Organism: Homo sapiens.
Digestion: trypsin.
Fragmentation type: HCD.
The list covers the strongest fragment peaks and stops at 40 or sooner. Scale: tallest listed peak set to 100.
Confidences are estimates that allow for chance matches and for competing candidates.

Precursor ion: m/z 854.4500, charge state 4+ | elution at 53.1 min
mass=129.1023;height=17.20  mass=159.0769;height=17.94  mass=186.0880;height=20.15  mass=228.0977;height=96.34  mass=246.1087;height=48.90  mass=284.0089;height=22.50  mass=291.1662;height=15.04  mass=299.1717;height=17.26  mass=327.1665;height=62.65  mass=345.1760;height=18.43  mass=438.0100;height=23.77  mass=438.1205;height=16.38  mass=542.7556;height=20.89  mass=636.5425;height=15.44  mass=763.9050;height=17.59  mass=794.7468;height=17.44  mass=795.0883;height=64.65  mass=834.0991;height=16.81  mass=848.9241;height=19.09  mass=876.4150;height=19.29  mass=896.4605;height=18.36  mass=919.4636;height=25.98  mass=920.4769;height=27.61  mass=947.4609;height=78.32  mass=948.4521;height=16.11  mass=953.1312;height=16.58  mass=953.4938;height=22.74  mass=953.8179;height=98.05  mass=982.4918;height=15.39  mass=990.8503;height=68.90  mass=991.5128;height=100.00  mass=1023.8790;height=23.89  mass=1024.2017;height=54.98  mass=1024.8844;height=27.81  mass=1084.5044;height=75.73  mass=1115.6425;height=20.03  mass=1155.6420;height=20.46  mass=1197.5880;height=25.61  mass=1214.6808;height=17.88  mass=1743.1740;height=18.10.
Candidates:
1. TGSVVLTASTDLRGYVVGQALQLHADVENQSGK at M+1 - good
Modifications: none
Theoretical neutral mass: 3412.7587 Da
Matched intensity: 48%
Bonds covered: 10 of 32
Protein match: Arrestin domain-containing protein 1 (ARRDC1, Q8N5I2)
Residues: 163-195
Species: Homo sapiens
Measured neutral mass: 3413.771 Da (M+1 peak)
Identified fragments:
mass=129.1023;height=17.20(y1-H2O)  mass=159.0769;height=17.94(b2)  mass=186.0880;height=20.15(internal GQ)  mass=228.0977;height=96.34(b3-H2O)  mass=246.1087;height=48.90(b3)  mass=284.0089;height=22.50(?)  mass=291.1662;height=15.04(y3)  mass=299.1717;height=17.26(?)  mass=327.1665;height=62.65(b4-H2O)  mass=345.1760;height=18.43(b4)  mass=438.0100;height=23.77(?)  mass=438.1205;height=16.38(?)  mass=542.7556;height=20.89(y10²⁺)  mass=636.5425;height=15.44(?)  mass=763.9050;height=17.59(?)  mass=794.7468;height=17.44(y22³⁺)  mass=795.0883;height=64.65(y22³⁺ 13C)  mass=834.0991;height=16.81(?)  mass=848.9241;height=19.09(?)  mass=876.4150;height=19.29(y8)  mass=896.4605;height=18.36(?)  mass=919.4636;height=25.98(y26³⁺)  mass=920.4769;height=27.61(?)  mass=947.4609;height=78.32(?)  mass=948.4521;height=16.11(?)  mass=953.1312;height=16.58(?)  mass=953.4938;height=22.74(?)  mass=953.8179;height=98.05(?)  mass=982.4918;height=15.39(?)  mass=990.8503;height=68.90(y28³⁺)  mass=991.5128;height=100.00(?)  mass=1023.8790;height=23.89(y29³⁺)  mass=1024.2017;height=54.98(?)  mass=1024.8844;height=27.81(?)  mass=1084.5044;height=75.73(y10)  mass=1115.6425;height=20.03(?)  mass=1155.6420;height=20.46(?)  mass=1197.5880;height=25.61(y11)  mass=1214.6808;height=17.88(?)  mass=1743.1740;height=18.10(?).